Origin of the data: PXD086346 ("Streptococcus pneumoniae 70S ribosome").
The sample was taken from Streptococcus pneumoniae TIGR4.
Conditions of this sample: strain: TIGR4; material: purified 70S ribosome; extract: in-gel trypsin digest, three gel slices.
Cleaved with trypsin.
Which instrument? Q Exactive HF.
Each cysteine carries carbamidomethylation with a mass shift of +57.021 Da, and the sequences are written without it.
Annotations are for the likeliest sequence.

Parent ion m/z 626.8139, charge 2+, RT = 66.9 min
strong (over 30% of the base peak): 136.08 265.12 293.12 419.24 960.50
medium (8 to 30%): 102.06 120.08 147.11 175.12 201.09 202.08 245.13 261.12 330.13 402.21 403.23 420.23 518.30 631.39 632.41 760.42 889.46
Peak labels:
m/z 136.08: Imm-Y
m/z 265.12: a2
m/z 419.24: y3
m/z 293.12: b2
m/z 960.50: y8
m/z 175.12: y1
m/z 760.42: y6
m/z 402.21: y3-NH3
m/z 889.46: y7
m/z 631.39: y5
m/z 201.09: EA internal
m/z 330.13: EAE internal
m/z 518.30: y4
m/z 120.08: Imm-F
m/z 102.06: Imm-E
m/z 245.13: PF internal
Top candidate: YEAEELVPFR (0.99)
Share of listed intensity explained: 90% | Bonds covered: 7 of 9 | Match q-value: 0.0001 | Taxon: Streptococcus pneumoniae | Order not shown by the fragments: Y1-E2, P8-F9